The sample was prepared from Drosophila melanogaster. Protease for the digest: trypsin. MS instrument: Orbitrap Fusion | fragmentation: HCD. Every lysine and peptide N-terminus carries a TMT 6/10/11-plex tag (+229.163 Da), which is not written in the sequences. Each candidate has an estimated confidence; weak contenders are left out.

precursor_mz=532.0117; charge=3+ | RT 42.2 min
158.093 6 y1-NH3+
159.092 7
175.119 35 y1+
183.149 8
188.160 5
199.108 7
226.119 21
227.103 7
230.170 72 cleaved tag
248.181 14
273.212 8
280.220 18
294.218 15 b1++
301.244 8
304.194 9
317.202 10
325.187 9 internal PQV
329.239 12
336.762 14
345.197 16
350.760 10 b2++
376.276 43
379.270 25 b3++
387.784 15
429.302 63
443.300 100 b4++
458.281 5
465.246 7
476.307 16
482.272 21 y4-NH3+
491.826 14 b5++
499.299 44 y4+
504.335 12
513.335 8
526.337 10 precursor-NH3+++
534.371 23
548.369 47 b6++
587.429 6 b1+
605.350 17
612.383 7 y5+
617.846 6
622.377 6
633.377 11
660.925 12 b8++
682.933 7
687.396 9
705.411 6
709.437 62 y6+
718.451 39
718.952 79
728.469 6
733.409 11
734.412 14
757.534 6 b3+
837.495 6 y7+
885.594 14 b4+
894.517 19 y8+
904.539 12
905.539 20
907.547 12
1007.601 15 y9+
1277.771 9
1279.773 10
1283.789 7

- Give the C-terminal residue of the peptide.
  Arginine (R).

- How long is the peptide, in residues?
  Its length is 10 residues.

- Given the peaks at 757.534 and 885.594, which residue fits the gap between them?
  With a residue mass of 128.059, glutamine (Q) matches the gap of 128.060.

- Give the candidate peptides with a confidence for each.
  KLGQPLPQVR (confidence 99%)